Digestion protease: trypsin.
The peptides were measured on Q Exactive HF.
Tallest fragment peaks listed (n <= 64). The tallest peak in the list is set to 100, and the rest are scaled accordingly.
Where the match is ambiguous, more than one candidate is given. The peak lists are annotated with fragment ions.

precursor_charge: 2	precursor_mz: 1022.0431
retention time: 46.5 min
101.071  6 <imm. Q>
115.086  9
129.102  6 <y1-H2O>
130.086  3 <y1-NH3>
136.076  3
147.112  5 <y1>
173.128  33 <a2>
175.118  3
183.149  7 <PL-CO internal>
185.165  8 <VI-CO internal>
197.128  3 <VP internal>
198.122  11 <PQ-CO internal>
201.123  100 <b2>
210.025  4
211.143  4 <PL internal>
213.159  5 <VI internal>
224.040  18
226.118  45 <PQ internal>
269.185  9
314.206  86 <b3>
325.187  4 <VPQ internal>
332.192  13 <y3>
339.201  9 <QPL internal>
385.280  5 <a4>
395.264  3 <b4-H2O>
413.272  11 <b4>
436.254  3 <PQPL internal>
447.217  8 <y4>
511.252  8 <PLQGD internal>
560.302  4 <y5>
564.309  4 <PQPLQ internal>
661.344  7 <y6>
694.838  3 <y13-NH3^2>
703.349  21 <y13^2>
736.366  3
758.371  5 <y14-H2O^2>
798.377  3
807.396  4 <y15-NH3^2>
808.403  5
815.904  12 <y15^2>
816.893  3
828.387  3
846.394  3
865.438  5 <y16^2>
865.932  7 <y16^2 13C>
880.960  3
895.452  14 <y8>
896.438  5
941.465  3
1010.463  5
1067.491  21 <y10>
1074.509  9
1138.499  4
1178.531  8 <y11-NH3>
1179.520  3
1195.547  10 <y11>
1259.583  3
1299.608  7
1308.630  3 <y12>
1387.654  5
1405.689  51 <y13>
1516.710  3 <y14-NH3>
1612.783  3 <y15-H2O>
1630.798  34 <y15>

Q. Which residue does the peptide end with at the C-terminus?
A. Residue: lysine (K).

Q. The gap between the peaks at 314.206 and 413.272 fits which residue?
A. The two peaks differ by 99.066; this matches valine (V), residue mass 99.068.

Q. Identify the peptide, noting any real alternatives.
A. TVIVPQPLQGDSFTIDGQK
Chance of being right: 99%